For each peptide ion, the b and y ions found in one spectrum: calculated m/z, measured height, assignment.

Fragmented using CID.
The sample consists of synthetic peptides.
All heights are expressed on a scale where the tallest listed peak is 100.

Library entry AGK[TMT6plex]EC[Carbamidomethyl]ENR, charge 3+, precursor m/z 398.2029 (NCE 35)
243.666 (9) b3++
289.162 (14) y2+
289.621 (5) y4++
308.187 (9) b4++
354.142 (100) y5++
388.202 (9) b5++
418.204 (14) y3+
486.324 (14) b3+
532.771 (14) y6++
561.282 (18) y7++
578.235 (14) y4+
707.278 (5) y5+

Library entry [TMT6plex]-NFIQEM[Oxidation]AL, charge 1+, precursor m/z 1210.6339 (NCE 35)
344.213 (4) b1+
491.282 (27) b2+
604.366 (49) b3+
732.424 (52) b4+
861.467 (100) b5+
867.428 (1) y7+
1008.502 (52) b6+
1079.539 (82) b7+

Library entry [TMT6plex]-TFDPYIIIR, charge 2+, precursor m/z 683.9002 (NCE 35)
331.218 (2) b1+
478.286 (2) b2+
593.313 (90) b3+
774.487 (100) y6+
853.429 (4) b5+
889.514 (1) y7+
966.513 (6) b6+
1036.583 (3) y8+
1079.597 (4) b7+
1192.682 (4) b8+

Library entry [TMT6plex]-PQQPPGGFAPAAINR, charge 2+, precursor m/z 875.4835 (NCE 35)
402.246 (1) y3+
455.282 (18) b2+
473.283 (5) y4+
583.340 (56) b3+
584.317 (12) y12++
641.373 (9) y6+
680.393 (6) b4+
712.410 (4) y7+
834.467 (4) b6+
859.478 (2) y8+
891.489 (3) b7+
916.500 (2) y9+
973.521 (7) y10+
1038.557 (5) b8+
1070.574 (14) y11+
1109.594 (15) b9+
1167.627 (100) y12+
1277.684 (6) b11+
1295.686 (5) y13+
1348.721 (3) b12+
1423.744 (2) y14+
1461.805 (2) b13+
1575.848 (5) b14+

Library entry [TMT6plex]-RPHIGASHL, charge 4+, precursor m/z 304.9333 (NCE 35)
132.102 (10) y1+
178.600 (1) y3++
193.639 (1) b1++
207.466 (6) b3+++
214.119 (1) y4++
242.629 (3) y5++
245.470 (10) y7+++
264.168 (15) b5+++
269.161 (3) y2+
287.847 (9) b6+++
299.171 (13) y6++
310.695 (100) b3++
316.857 (2) b7+++
356.193 (14) y3+
362.544 (23) b8+++
367.701 (8) y7++
386.271 (1) b1+
395.748 (11) b5++
427.230 (13) y4+
431.266 (5) b6++
474.782 (22) b7++
483.324 (4) b2+
484.251 (39) y5+

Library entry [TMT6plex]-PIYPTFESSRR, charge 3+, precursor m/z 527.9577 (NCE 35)
175.119 (23) y1+
209.630 (1) y3++
253.146 (26) y4++
317.667 (1) y5++
331.220 (6) y2+
391.201 (15) y6++
418.252 (8) y3+
440.307 (38) b2+
441.725 (14) y7++
490.251 (29) y8++
505.284 (41) y4+
571.783 (12) y9++
603.370 (99) b3+
628.325 (13) y10++
634.327 (9) y5+
700.423 (2) b4+
704.377 (100) b10++
781.395 (6) y6+
801.471 (26) b5+
882.443 (4) y7+
948.539 (6) b6+
979.496 (5) y8+
1077.582 (11) b7+
1142.559 (1) y9+
1251.646 (2) b9+

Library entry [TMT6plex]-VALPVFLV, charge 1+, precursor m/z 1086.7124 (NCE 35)
329.239 (12) b1+
378.239 (1) y3+
400.276 (32) b2+
513.360 (100) b3+
574.360 (13) y5+
610.413 (7) b4+
687.444 (6) y6+
709.481 (43) b5+
758.481 (2) y7+
856.549 (65) b6+
969.633 (91) b7+

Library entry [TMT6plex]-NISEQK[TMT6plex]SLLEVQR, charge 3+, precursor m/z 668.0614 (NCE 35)
303.178 (1) y2+
344.213 (12) b1+
402.246 (15) y3+
457.297 (10) b2+
531.289 (5) y4+
544.329 (7) b3+
579.848 (12) b6++
601.377 (8) y8++
623.364 (22) b7++
644.373 (8) y5+
673.372 (4) b4+
679.906 (20) b8++
729.927 (5) y10++
736.448 (32) b9++
757.457 (4) y6+
773.444 (24) y11++
801.430 (100) b5+
829.986 (20) y12++
844.489 (9) y7+
850.503 (25) b11++
914.533 (42) b12++

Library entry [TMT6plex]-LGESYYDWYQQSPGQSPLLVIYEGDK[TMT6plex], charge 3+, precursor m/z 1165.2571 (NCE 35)
343.254 (2) b1+
376.276 (11) y1+
491.303 (3) y2+
529.318 (3) b3+
548.324 (19) y3+
616.350 (3) b4+
677.367 (16) y4+
688.405 (8) y10++
731.921 (6) y11++
779.414 (5) b5+
795.951 (5) y12++
824.461 (4) y13++
840.430 (55) y5+
872.988 (100) y14++
916.504 (83) y15++
942.477 (14) b6+
953.514 (77) y6+
980.533 (24) y16++
1044.562 (30) y17++
1052.583 (40) y7+
1057.504 (17) b7+
1126.094 (23) y18++
1219.134 (8) y19++
1243.583 (30) b8+
1276.647 (6) y20++
1278.751 (2) y9+
1358.179 (7) y21++
1375.803 (48) y10+
1406.647 (37) b9+
1439.710 (2) y22++
1462.835 (37) y11+
1483.226 (4) y23++
1534.705 (25) b10+
1576.259 (3) y25++
1590.894 (2) y12+
1647.916 (4) y13+
1662.764 (48) b11+
1744.968 (19) y14+
1749.796 (71) b12+
1832.000 (4) y15+
1903.870 (2) b14+
1960.059 (1) y16+